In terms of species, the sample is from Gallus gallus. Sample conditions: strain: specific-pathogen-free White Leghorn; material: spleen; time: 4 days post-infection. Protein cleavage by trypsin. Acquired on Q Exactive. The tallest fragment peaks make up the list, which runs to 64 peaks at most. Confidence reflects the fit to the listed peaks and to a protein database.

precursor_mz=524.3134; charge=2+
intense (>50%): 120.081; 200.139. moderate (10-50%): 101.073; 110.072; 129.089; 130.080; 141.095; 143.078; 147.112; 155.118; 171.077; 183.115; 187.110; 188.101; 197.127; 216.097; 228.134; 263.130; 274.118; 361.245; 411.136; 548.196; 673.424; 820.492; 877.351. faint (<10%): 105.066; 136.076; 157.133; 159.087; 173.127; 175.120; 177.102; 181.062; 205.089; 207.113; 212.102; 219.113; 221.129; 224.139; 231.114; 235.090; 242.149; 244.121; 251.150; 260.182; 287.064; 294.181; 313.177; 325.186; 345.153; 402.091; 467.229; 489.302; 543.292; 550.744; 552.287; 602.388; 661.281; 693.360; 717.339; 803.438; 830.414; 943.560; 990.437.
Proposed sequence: NIFAIQTLK (confident)
Modifications: none | Formula: C49H82N12O13 | Theoretical neutral mass: 1046.6124 Da | Intensity explained: 36% | Bonds covered: 6 of 8 | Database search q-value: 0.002 | Cleavage: one end was not made by the enzyme | Residues whose order the peaks leave open: N1-I2, T7-L8
What each peak is: a2 200.139 | Imm-F 120.081 | y7 820.492 | y1 147.112 | y6 673.424 | b2 228.134 | y3 361.245 | y5 602.388 | y4 489.302